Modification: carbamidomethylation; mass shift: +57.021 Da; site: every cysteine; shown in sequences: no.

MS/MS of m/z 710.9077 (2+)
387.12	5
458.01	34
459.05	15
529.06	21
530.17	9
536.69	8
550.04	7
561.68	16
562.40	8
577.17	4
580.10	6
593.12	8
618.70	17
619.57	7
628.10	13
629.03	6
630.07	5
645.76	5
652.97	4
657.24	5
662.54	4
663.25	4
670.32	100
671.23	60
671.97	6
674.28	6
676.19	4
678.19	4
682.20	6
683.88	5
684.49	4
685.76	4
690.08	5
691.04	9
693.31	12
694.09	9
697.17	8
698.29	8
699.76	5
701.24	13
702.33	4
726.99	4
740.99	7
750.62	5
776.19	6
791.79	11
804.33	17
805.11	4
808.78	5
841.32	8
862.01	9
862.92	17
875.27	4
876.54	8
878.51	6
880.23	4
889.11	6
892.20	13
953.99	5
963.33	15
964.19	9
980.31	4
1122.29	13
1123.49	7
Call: ALNPALNVVAPWR - 99%
Molecular formula: C66H105N19O16
Error: +1.5 ppm
Explained intensity: 30%
Backbone bonds with an ion: 6 of 12
Measured neutral mass: 1419.801 Da
Cleavage: one end was not made by the enzyme
Order not shown by the fragments: A1-L2, P4-L6, N7-V8, P11-R13
Peak annotations:
458.01  y3
529.06  y4
530.17  y4 isotope
561.68  y10++
580.10  b6
618.70  y11++
628.10  y5
629.03  y5 isotope
676.19  b7-H2O
776.19  b8-NH3
841.32  y7
875.27  b9-NH3
892.20  b9
963.33  b10
964.19  b10 isotope
1122.29  y10
1123.49  y10 isotope

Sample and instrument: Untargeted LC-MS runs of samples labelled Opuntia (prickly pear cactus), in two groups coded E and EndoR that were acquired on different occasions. The protease used was trypsin. MS/MS fragmentation: CID. MS2 resolution: low (0.5 m/z tolerance).